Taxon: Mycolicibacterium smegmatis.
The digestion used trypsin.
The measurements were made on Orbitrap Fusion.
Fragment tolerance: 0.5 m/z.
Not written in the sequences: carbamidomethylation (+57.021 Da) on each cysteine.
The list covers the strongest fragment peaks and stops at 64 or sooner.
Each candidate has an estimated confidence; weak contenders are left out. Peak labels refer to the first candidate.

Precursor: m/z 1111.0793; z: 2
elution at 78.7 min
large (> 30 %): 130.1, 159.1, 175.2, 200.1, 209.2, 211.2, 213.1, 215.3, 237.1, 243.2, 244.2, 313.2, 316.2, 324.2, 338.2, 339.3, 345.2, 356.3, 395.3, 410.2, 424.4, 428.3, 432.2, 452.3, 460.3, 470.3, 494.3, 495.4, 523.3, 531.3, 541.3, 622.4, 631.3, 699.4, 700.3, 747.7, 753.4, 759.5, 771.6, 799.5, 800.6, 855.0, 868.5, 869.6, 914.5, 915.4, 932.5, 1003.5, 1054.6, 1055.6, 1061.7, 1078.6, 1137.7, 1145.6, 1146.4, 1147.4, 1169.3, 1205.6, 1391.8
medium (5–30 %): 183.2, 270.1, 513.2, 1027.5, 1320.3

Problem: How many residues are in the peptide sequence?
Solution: 22 amino acid residues.

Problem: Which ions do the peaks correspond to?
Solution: immonium W at 159.1; y1 at 175.2; y3-H2O at 313.2; y4 at 428.3; b5 at 452.3; b6 at 523.3; b7 at 622.4; b8 at 759.5; y15++ or y8-H2O at 800.6; y9-H2O at 914.5; y9 at 932.5; y10 at 1003.5; y12 at 1205.6; y13 at 1391.8

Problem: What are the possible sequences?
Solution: GAPLLAVHAWSDANVAGYPGVR
Match confidence: 0.99

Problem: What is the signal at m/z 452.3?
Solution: That peak, m/z 452.3, is b5: the first 5 residues (GAPLL), charge 1+.

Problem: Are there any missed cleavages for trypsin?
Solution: Missed cleavages: none.